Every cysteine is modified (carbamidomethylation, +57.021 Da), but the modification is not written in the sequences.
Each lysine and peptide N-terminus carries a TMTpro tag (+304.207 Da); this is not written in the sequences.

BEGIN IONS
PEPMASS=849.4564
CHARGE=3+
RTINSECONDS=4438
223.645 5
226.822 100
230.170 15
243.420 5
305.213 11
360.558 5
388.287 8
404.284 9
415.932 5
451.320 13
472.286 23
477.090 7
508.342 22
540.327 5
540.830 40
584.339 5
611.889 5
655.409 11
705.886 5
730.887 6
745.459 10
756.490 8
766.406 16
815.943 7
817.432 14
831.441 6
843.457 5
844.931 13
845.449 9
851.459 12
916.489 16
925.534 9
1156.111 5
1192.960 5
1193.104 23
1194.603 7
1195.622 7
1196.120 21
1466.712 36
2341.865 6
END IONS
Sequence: VKEN[+0.9840]GYCAVAMIEPSLR
Estimated probability: 90%
Modifications: deamidation on N4
Molecular formula: C99[13C]14H186N24[15N]4O33S2
Monoisotopic mass: 2545.3530 Da
Error: -2.2 ppm
Bond coverage: 7 of 16
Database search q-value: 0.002
Observed mass: 2545.347 Da
Annotated peaks: 305.21 intact tag, 404.28 b1, 472.29 y4, 540.83 b4++, 730.89 b7++, 766.41 b8++, 815.94 b9++, 843.46 precursor-H2O+++, 845.45 y7, 851.46 b10++, 916.49 y8, 1466.71 y13

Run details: Proteins were subjected to digestion with trypsin. Which instrument? Orbitrap Fusion Lumos.